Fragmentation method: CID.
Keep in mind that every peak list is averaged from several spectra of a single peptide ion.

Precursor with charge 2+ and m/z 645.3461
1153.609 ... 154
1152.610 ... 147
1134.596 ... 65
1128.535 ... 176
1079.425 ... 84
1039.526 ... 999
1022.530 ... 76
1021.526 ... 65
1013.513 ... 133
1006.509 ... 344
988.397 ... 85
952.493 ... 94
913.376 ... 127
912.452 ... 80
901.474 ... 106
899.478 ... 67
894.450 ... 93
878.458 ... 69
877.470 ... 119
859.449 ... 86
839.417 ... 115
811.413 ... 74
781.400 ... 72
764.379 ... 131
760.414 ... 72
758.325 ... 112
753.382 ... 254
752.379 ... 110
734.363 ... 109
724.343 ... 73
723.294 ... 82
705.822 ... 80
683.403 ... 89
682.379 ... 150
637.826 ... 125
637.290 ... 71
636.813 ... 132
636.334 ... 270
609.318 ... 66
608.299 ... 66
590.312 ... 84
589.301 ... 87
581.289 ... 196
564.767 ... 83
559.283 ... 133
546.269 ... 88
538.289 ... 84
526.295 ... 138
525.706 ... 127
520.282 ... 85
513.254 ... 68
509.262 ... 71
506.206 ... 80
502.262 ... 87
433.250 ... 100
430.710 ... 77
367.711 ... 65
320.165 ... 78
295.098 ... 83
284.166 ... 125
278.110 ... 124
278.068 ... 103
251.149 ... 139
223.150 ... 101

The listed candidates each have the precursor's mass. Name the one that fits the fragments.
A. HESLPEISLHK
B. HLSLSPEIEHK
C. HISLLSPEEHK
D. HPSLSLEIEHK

Select B (HLSLSPEIEHK). Ion types: b and y; matched: 3 for A, 13 for B, 10 for C and 6 for D.

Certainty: confident
Fragment matches:
mz,ion
223.150,a2
251.149,b2
284.166,y2
320.165,b3-H2O
433.250,b4-H2O
509.262,y4-NH3
520.282,y9++
526.295,y4
538.289,b5
636.334,p-H2O++
636.813,p-NH3++
734.363,y6-H2O
752.379,y6
764.379,b7
839.417,y7
859.449,b8-H2O
877.470,b8
952.493,y8
1006.509,b9
1021.526,y9-H2O
1022.530,y9-NH3
1039.526,y9
1134.596,y10-H2O
1152.610,y10
1153.609,y10 M+1